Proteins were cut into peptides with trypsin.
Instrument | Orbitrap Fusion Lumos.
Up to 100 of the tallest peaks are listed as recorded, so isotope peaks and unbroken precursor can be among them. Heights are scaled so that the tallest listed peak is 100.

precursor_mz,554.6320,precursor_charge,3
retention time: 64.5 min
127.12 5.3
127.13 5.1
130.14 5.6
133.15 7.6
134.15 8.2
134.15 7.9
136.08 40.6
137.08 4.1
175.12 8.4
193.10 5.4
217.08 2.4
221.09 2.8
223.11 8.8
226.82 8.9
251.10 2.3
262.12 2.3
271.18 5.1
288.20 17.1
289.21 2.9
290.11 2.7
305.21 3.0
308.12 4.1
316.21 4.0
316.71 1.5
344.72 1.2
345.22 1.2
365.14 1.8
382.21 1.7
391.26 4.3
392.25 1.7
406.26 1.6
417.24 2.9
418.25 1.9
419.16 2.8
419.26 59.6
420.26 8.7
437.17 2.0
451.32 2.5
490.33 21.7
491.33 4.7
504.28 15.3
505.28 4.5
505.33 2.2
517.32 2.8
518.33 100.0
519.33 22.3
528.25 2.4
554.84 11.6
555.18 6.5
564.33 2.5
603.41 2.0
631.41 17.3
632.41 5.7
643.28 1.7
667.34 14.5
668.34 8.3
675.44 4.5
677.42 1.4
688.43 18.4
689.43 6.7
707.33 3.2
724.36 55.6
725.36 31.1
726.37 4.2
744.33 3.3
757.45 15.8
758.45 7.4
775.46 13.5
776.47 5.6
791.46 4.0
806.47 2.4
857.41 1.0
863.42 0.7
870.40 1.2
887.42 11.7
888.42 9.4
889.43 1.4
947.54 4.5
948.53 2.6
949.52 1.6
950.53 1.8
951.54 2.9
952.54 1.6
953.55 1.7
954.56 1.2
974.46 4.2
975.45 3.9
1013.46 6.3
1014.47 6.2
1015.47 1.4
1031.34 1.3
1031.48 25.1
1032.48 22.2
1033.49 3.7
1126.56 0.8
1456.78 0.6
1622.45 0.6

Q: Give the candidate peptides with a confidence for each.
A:
#1 (tmtpro)-NVLGSYGYSEIR (0.99)

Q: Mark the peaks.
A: 127.12 -> reporter, 127.13 -> reporter, 130.14 -> reporter, 133.15 -> reporter, 134.15 -> reporter, 134.15 -> reporter, 136.08 -> immonium Y, 137.08 -> immonium Y 13C, 175.12 -> y1, 193.10 -> internal YG-CO, 217.08 -> internal SE, 221.09 -> internal YG, 223.11 -> internal SY-CO, 251.10 -> internal SY, 271.18 -> y2-NH3, 288.20 -> y2, 289.21 -> y2 13C, 290.11 -> internal GSY-H2O, 305.21 -> tag ion, 308.12 -> internal GSY, 365.14 -> internal GSYG, 391.26 -> a1, 417.24 -> y3, 419.26 -> b1, 420.26 -> b1 13C, 437.17 -> internal GYSE, 490.33 -> a2, 491.33 -> a2 13C, 504.28 -> y4, 505.28 -> y4 13C, 518.33 -> b2, 519.33 -> b2 13C, 603.41 -> a3, 631.41 -> b3, 632.41 -> b3 13C, 667.34 -> y5, 668.34 -> y5 13C, 688.43 -> b4, 689.43 -> b4 13C, 707.33 -> y6-NH3, 724.36 -> y6, 725.36 -> y6 13C, 726.37 -> y6 13C2, 757.45 -> b5-H2O, 758.45 -> b5-H2O 13C, 775.46 -> b5, 776.47 -> b5 13C, 870.40 -> y7-NH3, 887.42 -> y7, 888.42 -> y7 13C, 889.43 -> y7 13C2, 974.46 -> y8, 975.45 -> y8 13C, 1013.46 -> y9-H2O, 1014.47 -> y9-H2O 13C, 1015.47 -> y9-H2O 13C2, 1031.48 -> y9, 1032.48 -> y9 13C, 1033.49 -> y9 13C2, 1126.56 -> y10-H2O

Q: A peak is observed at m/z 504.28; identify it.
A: What appears at m/z 504.28 is y4, namely the last 4 residues (SEIR), charge 1+.

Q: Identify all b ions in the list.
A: b1, b2, b3, b4 and b5.

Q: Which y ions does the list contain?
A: y1, y2, y3, y4, y5, y6, y7, y8 and y9.

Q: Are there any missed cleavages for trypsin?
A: No, none.